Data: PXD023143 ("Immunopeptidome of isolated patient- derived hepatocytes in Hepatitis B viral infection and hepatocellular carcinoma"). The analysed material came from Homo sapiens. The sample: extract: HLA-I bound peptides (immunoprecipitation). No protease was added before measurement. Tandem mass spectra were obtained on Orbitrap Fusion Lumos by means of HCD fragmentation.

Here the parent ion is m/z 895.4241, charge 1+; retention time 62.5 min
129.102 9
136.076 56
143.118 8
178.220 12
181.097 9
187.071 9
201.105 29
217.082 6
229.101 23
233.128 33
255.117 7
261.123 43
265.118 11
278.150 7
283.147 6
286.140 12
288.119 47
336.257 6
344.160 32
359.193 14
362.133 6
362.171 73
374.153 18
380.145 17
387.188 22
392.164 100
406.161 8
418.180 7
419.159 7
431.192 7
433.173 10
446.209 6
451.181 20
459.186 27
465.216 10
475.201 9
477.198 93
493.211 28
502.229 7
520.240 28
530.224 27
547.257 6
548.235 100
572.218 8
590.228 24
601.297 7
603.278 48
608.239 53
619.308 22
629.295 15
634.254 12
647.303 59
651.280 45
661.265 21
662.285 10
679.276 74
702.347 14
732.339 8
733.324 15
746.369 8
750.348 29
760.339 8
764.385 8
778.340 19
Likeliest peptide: MPYTDAVV
How sure: near certain, 99%
Modifications: none; Elemental formula: C40H62N8O13S; Precursor mass error: +1.2 ppm; Explained intensity: 67%; Cleavages seen: 7 of 7; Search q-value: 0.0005; Order taken from the database: none
Peak assignments:
129.102 9 unassigned
136.076 56 imm. Y
143.118 8 unassigned
178.220 12 unassigned
181.097 9 unassigned
187.071 9 unassigned
201.105 29 a2
217.082 6 unassigned
229.101 23 b2
233.128 33 unassigned
255.117 7 unassigned
261.123 43 unassigned
265.118 11 unassigned
278.150 7 unassigned
283.147 6 unassigned
286.140 12 int. DAV
288.119 47 int. TDA
336.257 6 unassigned
344.160 32 int. PYT-H2O
359.193 14 unassigned
362.133 6 int. YTD-H2O
362.171 73 int. PYT
374.153 18 unassigned
380.145 17 int. YTD
387.188 22 int. TDAV
392.164 100 b3
406.161 8 unassigned
418.180 7 unassigned
419.159 7 unassigned
431.192 7 unassigned
433.173 10 unassigned
446.209 6 unassigned
451.181 20 int. YTDA
459.186 27 unassigned
465.216 10 a4
475.201 9 b4-H2O
477.198 93 int. PYTD
493.211 28 b4
502.229 7 unassigned
520.240 28 unassigned
530.224 27 unassigned
547.257 6 unassigned
548.235 100 int. PYTDA
572.218 8 unassigned
590.228 24 b5-H2O
601.297 7 unassigned
603.278 48 unassigned
608.239 53 b5
619.308 22 unassigned
629.295 15 unassigned
634.254 12 unassigned
647.303 59 int. PYTDAV
651.280 45 a6
661.265 21 b6-H2O
662.285 10 unassigned
679.276 74 b6
702.347 14 unassigned
732.339 8 unassigned
733.324 15 unassigned
746.369 8 y7-H2O
750.348 29 a7
760.339 8 b7-H2O
764.385 8 y7
778.340 19 b7